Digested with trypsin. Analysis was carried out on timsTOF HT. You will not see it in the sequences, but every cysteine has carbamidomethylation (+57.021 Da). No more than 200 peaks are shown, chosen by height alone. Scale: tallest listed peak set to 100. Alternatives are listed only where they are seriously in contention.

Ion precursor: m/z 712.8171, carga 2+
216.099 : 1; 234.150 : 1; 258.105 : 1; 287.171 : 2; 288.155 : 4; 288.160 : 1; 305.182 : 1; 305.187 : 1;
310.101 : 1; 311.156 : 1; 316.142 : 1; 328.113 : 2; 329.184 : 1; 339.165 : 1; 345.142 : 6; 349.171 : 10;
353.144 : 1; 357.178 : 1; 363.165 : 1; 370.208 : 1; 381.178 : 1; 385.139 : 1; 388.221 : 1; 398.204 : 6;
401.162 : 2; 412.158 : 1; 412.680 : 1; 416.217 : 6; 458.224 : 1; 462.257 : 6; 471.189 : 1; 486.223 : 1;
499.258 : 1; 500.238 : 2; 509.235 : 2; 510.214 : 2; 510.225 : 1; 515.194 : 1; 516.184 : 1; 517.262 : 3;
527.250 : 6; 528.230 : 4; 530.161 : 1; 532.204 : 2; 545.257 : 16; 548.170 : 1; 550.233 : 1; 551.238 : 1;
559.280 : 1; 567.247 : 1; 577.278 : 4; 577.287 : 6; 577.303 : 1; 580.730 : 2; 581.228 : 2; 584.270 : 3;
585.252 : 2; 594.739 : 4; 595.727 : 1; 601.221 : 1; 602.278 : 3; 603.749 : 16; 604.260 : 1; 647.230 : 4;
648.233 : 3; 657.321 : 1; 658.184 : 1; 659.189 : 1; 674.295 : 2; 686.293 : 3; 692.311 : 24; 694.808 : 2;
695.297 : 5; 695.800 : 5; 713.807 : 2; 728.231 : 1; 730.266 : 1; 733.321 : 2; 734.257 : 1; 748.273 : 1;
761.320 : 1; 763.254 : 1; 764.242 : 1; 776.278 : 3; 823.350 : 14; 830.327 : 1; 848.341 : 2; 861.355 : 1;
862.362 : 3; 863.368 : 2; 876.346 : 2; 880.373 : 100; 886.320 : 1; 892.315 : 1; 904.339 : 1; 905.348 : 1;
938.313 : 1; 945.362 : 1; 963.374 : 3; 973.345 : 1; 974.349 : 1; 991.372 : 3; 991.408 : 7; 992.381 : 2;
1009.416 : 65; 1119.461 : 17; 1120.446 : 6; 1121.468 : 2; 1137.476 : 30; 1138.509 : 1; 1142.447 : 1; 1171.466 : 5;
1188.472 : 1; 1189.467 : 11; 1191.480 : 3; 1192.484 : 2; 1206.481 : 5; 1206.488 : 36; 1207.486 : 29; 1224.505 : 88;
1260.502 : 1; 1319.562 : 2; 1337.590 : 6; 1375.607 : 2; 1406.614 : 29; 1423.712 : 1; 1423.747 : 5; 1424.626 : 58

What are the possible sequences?
SLSQEGMDDLDSK
Conf.: 0.99

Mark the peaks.
* 880.373 = y8
* 1224.505 = y11
* 1009.416 = y9
* 1424.626 = prec
* 1206.488 = y11-H2O
* 1137.476 = y10
* 1207.486 = y11-H2O M+1
* 692.311 = y6
* 1119.461 = y10-H2O
* 545.257 = b5
* 603.749 = y11-H2O++
* 823.350 = y7
* 349.171 = y3
* 991.408 = y9-H2O
* 1120.446 = y10-NH3
* 462.257 = y4
* 1337.590 = y12
* 398.204 = b4-H2O
* 577.287 = y5
* 345.142 = int(SQE)
* 416.217 = b4
* 527.250 = b5-H2O
* 288.155 = b3
* 528.230 = b5-NH3
* 584.270 = b6-H2O
* 602.278 = b6
* 517.262 = a5
* 862.362 = y8-H2O
* 1191.480 = b11
* 963.374 = b9
* 733.321 = b7
* 585.252 = b6-NH3
* 674.295 = y6-H2O
* 1192.484 = b11 M+1
* 848.341 = b8
* 863.368 = y8-H2O M+1
* 216.099 = int(SQ)
* 388.221 = a4
* 329.184 = int(LSQ)
* 458.224 = int(LSQE)
* 1260.502 = b12-H2O
* 945.362 = b9-H2O